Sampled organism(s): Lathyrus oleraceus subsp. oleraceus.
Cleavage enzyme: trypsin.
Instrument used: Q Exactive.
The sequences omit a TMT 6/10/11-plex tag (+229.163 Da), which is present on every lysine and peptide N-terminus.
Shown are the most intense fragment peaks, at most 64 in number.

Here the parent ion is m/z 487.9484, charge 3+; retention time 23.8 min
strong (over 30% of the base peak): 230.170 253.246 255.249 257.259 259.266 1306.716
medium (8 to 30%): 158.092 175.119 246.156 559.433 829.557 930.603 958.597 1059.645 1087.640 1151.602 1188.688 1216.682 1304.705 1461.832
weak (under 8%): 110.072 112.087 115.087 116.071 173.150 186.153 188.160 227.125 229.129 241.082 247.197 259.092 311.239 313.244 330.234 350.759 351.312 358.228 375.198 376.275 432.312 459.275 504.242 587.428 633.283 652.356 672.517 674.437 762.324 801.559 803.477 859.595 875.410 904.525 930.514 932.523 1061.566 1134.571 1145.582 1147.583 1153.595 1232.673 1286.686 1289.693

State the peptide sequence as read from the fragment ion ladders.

With m/z 487.9484 and charge 3+, the precursor has a neutral mass of 1460.823 Da.

y series, read from the C-terminus, starting from water plus a proton (19.018):
y1 175.119: +156.101 = R
y2 246.156: +71.037 = A
y3 375.198: +129.042 = E
y4 504.242: +129.044 = E
y5 633.283: +129.041 = E
y6 762.324: +129.041 = E
Taking the last y ion from MH+ leaves 699.51 = perhaps K(+229.16) + L/I, after taking off the terminal +229.16 (order unknown)

b series | from N-terminus | start H+ (1.007):
b? 829.557: +828.550 = an unresolved gap
b? 958.597: +129.040 = E
b? 1087.640: +129.043 = E
b? 1216.682: +129.042 = E
Beyond the last b ion, up to the whole peptide (MH+, less water): 227.14 = perhaps A + R, or L/I + N, or Q + V (order unknown)

These steps get as far as [699.51 Da]EEEEAR, leaving the gaps open.

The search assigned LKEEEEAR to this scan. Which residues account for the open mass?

The gap of 699.51 is [+229.1629]-LK[+229.1629], calculated 699.505.
The peptide's calculated mass is 1460.824 Da.

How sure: good, 95%
Lower-ranked matches: KLEEEEAR - speculative, 5%
Peak assignments (best match):
y1 +R	175.119
y2 +A	246.156
y3 +E	375.198
y4 +E	504.242
y5 +E	633.283
y6 +E	762.324
b2^2+ +LK	350.759
b3 +E	829.557
b4 +E	958.597
b5 +E	1087.640
b6 +E	1216.682
y1-NH3	158.092
y2-NH3	229.129
a2	672.517
a3	801.559
a4	930.603
a5	1059.645
a6	1188.688
p	1461.832
immonium R-NH3	112.087
cleaved tag	230.170